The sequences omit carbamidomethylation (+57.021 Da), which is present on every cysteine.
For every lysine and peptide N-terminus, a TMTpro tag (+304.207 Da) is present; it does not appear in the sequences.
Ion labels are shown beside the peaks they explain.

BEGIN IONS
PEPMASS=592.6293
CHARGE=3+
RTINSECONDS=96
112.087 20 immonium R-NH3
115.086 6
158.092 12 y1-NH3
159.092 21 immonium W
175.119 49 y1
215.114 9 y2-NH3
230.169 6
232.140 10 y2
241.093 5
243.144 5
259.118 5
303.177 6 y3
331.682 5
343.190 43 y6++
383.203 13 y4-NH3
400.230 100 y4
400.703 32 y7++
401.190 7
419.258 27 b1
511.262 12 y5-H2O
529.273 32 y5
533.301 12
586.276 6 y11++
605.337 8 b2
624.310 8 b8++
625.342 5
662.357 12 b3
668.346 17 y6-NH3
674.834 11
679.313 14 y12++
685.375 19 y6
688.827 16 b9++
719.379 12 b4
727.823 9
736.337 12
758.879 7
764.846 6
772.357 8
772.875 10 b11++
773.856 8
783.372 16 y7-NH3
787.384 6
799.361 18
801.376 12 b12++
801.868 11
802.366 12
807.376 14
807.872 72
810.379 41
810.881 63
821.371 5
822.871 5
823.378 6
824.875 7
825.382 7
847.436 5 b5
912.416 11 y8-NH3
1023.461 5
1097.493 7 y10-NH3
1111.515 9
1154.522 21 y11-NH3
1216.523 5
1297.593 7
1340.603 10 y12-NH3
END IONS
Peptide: NWGGQEDREPAGR (99%)
Molecular formula: C68[13C]7H115N23[15N]2O25
Precursor mass error: -0.6 ppm
Matched intensity: 59%
From protein: Pre-B-cell leukemia transcription factor-interacting protein 1 (PBXIP1, Q96AQ6)
Residues: 504-516
Organism: Homo sapiens
Measured neutral mass: 1774.866 Da
Residues the ladder does not order: none

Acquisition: Derived from Homo sapiens. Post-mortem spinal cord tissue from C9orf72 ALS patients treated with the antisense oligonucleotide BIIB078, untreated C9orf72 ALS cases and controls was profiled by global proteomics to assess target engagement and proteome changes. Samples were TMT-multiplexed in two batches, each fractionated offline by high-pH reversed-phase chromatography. Experimental condition: run type: fraction series; material: spinal cord tissue; extract: high-pH reversed-phase peptide fraction; fraction: 49. Protein digestion was performed with trypsin. Precursors were fragmented using HCD; instrument: Orbitrap Astral.